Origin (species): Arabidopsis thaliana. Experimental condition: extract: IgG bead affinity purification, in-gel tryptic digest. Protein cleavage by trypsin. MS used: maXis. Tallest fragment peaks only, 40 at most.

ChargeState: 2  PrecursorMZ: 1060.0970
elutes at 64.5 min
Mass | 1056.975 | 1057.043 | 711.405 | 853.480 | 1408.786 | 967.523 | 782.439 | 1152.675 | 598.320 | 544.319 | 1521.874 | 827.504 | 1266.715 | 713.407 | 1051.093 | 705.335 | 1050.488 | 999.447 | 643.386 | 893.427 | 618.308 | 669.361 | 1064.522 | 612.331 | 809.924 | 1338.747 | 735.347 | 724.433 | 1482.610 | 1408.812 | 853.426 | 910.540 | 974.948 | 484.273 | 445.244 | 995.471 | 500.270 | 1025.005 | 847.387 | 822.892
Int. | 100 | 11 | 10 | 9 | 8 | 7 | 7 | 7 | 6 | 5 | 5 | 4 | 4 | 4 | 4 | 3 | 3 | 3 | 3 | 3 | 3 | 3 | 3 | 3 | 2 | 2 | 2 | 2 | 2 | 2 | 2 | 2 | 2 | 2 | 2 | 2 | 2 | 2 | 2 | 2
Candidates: {"AVGEQLIAANPVELAVGNVVR": "strong, 90%"}
Modified residues: none; Calculated mass: 2118.1797 Da; Precursor neutral mass: 2118.179 Da
Identified fragments:
- y(5), 544.319
- y(6) +V, 643.386
- y(8) +LA, 827.504
- y(11) +PVE, 1152.675
- y(12) +N, 1266.715
- y(14) +AA, 1408.786
- y(15) +I, 1521.874
- b(6), 598.320
- b(7) +I, 711.405
- b(8) +A, 782.439
- b(9) +A, 853.480
- b(10) +N, 967.523
- precursor-H2O++, 1051.093
- internal EQLI, 484.273